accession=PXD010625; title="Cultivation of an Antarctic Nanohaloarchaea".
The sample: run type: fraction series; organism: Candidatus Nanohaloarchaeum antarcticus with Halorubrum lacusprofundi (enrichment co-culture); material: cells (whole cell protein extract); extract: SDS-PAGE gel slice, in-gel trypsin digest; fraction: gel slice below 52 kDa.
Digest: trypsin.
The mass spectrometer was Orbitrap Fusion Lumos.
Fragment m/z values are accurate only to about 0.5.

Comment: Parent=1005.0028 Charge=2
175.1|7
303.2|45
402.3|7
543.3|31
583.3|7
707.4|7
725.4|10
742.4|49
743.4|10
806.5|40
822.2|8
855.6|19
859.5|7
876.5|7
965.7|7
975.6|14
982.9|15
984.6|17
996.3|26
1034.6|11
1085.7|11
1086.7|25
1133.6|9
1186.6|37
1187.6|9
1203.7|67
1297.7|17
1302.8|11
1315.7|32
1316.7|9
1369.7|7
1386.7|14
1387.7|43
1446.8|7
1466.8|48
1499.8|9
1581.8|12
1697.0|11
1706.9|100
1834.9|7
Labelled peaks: 175.1 = y1; 303.2 = y2; 707.4 = y6; 806.5 = y7; 1034.6 = y9; 1133.6 = y10; 1466.8 = y13; 1581.8 = y14; 1697.0 = y15; 543.3 = b4; 876.5 = b7; 975.6 = b8; 1203.7 = b10; 1302.8 = b11; 1706.9 = b15; 583.3 = b5-NH3; 859.5 = b7-NH3; 1186.6 = b10-NH3; 996.3 = precursor-H2O 2+; 1187.6 = b10-NH3 13C
Candidates, best first: {"(cam)-VRDDGLYVLDVSTTDQR": "45%", "VRD(cam)DGLYVLDVSTTDQR": "20%"}
The fragments leave the site open.
Measured neutral mass: 2007.991 Da